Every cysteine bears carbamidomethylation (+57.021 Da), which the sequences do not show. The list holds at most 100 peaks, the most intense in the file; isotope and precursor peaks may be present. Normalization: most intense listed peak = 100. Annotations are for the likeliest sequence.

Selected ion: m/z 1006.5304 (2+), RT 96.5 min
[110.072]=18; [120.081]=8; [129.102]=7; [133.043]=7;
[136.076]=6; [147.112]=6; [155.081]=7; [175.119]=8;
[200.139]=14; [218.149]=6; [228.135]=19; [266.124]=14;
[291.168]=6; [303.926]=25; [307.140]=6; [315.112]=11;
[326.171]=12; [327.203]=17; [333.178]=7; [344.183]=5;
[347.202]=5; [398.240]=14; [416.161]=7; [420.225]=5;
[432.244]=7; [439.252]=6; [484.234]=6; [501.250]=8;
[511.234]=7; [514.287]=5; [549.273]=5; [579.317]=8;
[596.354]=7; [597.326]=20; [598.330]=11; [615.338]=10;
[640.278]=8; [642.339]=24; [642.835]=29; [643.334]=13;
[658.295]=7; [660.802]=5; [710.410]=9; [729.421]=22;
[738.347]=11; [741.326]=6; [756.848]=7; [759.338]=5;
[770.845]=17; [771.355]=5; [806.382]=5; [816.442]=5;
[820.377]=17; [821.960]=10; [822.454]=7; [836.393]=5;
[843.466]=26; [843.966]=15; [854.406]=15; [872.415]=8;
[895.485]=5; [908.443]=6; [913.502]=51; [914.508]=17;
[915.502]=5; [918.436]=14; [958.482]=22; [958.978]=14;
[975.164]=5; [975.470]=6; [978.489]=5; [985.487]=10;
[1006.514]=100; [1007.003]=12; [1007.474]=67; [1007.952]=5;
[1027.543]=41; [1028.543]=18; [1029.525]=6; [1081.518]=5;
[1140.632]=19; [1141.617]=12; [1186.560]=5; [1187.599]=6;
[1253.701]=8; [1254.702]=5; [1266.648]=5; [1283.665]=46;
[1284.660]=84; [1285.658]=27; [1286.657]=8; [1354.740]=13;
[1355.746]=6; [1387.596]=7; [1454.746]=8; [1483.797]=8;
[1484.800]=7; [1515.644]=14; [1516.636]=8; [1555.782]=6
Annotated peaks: y1 at 147.112, y2 at 218.149, y3 at 333.178, y4 at 432.244, y7 at 729.421, y8 at 816.442, y9 at 913.502, y10 at 1027.543, y11 at 1140.632, y12 at 1253.701, y13 at 1354.740, y14 at 1483.797, b2 at 155.081, b3 at 315.112, b4 at 416.161, b6 at 658.295, b7 at 759.338, b8 at 872.415, b9 at 985.487, y1-H2O at 129.102, y2-H2O at 200.139, y6-NH3 at 615.338, y9-H2O at 895.485, b5-H2O at 511.234, b6-H2O at 640.278, b7-H2O at 741.326, b8-H2O at 854.406, b10-H2O at 1081.518, precursor 2+ at 1006.514, internal-TLE-H2O at 326.171, internal-TLE at 344.183, immonium C(cam) at 133.043, y9 M+1 at 914.508, y10 M+1 at 1028.543, y12 M+1 at 1254.702, y13 M+1 at 1355.746, y14 M+1 at 1484.800
Call: GPCTLETLINPSPSIVDAK (highly likely, 90%)
Modified residues: only the fixed ones | Elemental formula: C87H146N22O30S | Cleavages seen: 15 of 18 | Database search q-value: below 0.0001 | From protein: Ral GTPase-activating protein subunit alpha-2 (Ralgapa2, A3KGS3) | Precursor neutral mass: 2011.046 Da

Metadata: Taxonomy: Mus musculus. Recorded for this sample: genotype: wild type; health: healthy. Peptides were generated by digestion with trypsin. Fragment spectra were generated by HCD and measured on Q Exactive HF-X.